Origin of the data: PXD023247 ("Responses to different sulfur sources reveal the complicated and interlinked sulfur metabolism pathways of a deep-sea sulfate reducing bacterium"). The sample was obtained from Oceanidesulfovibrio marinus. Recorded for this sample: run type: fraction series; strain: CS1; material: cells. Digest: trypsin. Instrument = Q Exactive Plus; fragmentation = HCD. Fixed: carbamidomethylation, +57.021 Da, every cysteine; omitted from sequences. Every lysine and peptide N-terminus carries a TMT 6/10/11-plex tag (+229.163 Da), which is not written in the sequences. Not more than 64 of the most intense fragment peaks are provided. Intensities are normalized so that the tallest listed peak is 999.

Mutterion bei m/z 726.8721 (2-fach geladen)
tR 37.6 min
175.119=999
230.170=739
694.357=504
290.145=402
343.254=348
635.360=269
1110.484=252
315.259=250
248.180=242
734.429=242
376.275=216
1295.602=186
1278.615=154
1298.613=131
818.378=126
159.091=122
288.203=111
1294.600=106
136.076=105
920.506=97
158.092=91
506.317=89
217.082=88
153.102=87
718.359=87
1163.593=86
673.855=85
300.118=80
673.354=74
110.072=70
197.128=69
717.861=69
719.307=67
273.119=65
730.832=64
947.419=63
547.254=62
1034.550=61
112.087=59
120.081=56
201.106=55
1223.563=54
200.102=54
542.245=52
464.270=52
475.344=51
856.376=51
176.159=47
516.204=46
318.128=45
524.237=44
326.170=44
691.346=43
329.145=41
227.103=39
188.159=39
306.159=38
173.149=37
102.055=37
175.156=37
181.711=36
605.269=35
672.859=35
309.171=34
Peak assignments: 175.12: y1, 290.15: y2, 719.31: y5, 818.38: y6, 947.42: y7, 1110.48: y8, 343.25: b1, 506.32: b2, 635.36: b3, 734.43: b4, 920.51: b5, 1034.55: b6, 1163.59: b7, 1278.62: b8, 158.09: y1-NH3, 273.12: y2-NH3, 516.20: y4-NH3, 315.26: a1, 717.86: precursor-H2O++, 718.36: precursor-NH3++, 102.06: E immonium, 112.09: R-NH3 immonium, 136.08: Y immonium, 159.09: W immonium, 230.17: cleaved tag
Assignment: IYEVWNEDR
Confidence in the match: secure, 99%
Calculated mass: 1451.7248 Da
Mass error: +3.3 ppm
Intensity explained: 61%
Protein's organism: Oceanidesulfovibrio marinus
Cleavage: one end was not made by the enzyme
Order taken from the database: none